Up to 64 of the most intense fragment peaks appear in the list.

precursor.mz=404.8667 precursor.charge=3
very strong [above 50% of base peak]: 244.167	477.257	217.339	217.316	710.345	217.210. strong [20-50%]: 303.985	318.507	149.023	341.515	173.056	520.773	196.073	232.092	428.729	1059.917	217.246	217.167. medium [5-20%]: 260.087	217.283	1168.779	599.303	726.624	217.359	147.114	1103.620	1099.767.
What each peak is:
* 147.114 = y_1
* 244.167 = y_2
* 599.303 = y_5
* 428.729 = y_7++
* 477.257 = y_8++
* 318.507 = y_8+++
* 520.773 = y_9++
* 173.056 = b_2
* 260.087 = b_3
* 232.092 = a_3
* 710.345 = int PTRPEE
Interpretation: DGSPTRPEEPK, confident
Modified residues: none
Chemical formula: C50H81N15O20
Theoretical neutral mass: 1211.5782 Da
Backbone bonds with an ion: 6 of 10
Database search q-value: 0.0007
Protein: Proton-coupled zinc antiporter SLC30A9, mitochondrial (slc30a9, Q5PQZ3)
Protein positions: 75-85
Protein's organism: Danio rerio
Precursor neutral mass: 1211.578 Da

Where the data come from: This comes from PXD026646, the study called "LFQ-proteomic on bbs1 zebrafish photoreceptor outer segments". Origin (species): Danio rerio. Conditions of this sample: material: photoreceptor outer segments (retina); genotype: wild type sibling; time: adult, 5 months; extract: sucrose gradient enriched outer segments. Cleavage enzyme: trypsin. Acquisition: HCD on Q Exactive HF.